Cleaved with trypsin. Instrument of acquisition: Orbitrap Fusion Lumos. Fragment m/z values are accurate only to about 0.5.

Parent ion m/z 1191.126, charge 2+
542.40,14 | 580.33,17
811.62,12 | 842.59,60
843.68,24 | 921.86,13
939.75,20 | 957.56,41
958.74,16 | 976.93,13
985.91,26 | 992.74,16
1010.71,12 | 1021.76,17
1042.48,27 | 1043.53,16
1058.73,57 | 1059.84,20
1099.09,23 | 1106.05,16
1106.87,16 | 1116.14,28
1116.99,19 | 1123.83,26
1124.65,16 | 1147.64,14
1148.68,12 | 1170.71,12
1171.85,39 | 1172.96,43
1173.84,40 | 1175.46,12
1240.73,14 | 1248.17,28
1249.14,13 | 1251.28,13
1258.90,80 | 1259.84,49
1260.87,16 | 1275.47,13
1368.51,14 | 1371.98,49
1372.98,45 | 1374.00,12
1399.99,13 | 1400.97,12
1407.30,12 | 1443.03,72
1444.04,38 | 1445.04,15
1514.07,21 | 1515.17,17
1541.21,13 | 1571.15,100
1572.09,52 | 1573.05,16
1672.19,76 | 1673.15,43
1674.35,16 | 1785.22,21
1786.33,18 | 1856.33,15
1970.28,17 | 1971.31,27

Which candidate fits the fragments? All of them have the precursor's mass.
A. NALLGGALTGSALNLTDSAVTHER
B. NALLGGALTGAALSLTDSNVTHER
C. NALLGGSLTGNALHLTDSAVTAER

Choice B (NALLGGALTGAALSLTDSNVTHER). In terms of matched b and y ions, the counts are 10 for A, 20 for B and 4 for C.

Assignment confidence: 99%
Explained peaks: y4 at 542.40, b9 at 811.62, y7 at 842.59, y7 13C at 843.68, b11-H2O at 921.86, b11 at 939.75, y20-H2O(2+) at 976.93, y20(2+) at 985.91, b12-H2O at 992.74, b12 at 1010.71, y21(2+) at 1042.48, y9 at 1058.73, y9 13C at 1059.84, b13 at 1123.83, b13 13C at 1124.65, y10 at 1171.85, y11 at 1258.90, y11 13C at 1259.84, y12 at 1371.98, y12 13C at 1372.98, y13 at 1443.03, y13 13C at 1444.04, y14 at 1514.07, y14 13C at 1515.17, y15 at 1571.15, y15 13C at 1572.09, y16 at 1672.19, y16 13C at 1673.15, y17 at 1785.22, y17 13C at 1786.33, y18 at 1856.33, y20 at 1970.28